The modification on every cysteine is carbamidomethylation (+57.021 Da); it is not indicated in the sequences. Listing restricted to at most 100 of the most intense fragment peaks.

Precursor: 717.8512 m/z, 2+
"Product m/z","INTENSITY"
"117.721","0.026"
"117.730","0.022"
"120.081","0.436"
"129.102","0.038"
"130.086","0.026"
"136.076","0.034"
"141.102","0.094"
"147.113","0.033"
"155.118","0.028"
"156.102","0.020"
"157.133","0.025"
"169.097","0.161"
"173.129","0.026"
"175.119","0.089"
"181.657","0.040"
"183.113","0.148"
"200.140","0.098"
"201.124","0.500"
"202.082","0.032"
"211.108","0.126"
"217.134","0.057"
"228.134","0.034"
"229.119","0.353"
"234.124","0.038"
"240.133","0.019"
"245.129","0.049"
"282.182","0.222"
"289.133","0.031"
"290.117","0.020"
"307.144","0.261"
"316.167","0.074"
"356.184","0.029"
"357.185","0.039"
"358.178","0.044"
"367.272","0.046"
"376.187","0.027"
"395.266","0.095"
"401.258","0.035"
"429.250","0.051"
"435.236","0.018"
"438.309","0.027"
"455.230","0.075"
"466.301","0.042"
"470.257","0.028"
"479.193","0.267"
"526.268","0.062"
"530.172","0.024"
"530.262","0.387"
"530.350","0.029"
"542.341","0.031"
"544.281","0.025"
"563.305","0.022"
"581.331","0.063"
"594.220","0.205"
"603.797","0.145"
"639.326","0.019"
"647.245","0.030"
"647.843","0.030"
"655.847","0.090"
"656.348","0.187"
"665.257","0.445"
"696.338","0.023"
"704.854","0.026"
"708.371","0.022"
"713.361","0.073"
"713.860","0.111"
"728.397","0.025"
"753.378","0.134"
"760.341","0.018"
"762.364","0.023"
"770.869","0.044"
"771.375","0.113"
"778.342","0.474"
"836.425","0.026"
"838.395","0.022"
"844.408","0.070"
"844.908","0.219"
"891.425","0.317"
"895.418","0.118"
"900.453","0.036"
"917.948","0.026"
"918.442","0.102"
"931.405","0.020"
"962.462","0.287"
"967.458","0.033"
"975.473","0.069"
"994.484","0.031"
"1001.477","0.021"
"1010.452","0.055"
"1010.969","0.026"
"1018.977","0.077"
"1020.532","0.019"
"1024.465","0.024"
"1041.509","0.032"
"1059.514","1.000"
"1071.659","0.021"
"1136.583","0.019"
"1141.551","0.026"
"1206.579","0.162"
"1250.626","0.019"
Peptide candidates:
1. EVFPALLADGDCK: 99%
PTMs: only the fixed ones | Formula: C63H99N15O21S | Calculated monoisotopic mass: 1433.6861 Da | Error: +1.2 ppm | Explained intensity: 69% | Bond coverage: 10 of 12 | Order not shown by the fragments: E1-V2, G10-D11
Ions assigned: 1059.514 = y(10) | 201.124 = a(2) | 778.342 = y(7) | 665.257 = y(6) | 120.081 = immonium F | 530.262 = y(10)^2 | 229.119 = b(2) | 891.425 = y(8) | 962.462 = y(9) | 479.193 = y(4) | 307.144 = y(2) | 282.182 = internal PAL | 594.220 = y(5) | 1206.579 = y(11) | 169.097 = internal PA | 603.797 = y(11)^2 | 211.108 = b(2)-18 | 395.266 = internal PALL | 141.102 = internal PA-28 | 455.230 = b(4)-18 | 316.167 = internal FPA | 581.331 = internal PALLAD | 526.268 = b(5)-18 | 217.134 = internal FP-28 | 429.250 = internal FPAL | 245.129 = internal FP | 358.178 = b(3)-18 | 466.301 = internal PALLA | 129.102 = y(1)-18 | 147.113 = y(1) | 1041.509 = y(10)-18 | 289.133 = y(2)-18 | 647.245 = y(6)-18 | 376.187 = b(3) | 130.086 = y(1)-17 | 544.281 = b(5) | 290.117 = y(2)-17
Probable second peptide in the scan: NIYSNAEAM[+15.9949]FVGAQYDVDK, 3+, precursor 717.66. Ions: 228.134 = b(2) | 838.395 = y(7) | 895.418 = y(8) | 994.484 = y(9) | 1141.551 = y(10)

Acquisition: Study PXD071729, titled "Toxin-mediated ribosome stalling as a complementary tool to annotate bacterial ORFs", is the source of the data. Sample source (organism): Mycobacterium tuberculosis H37Rv. Digestion protease: trypsin. Which instrument? Orbitrap Eclipse.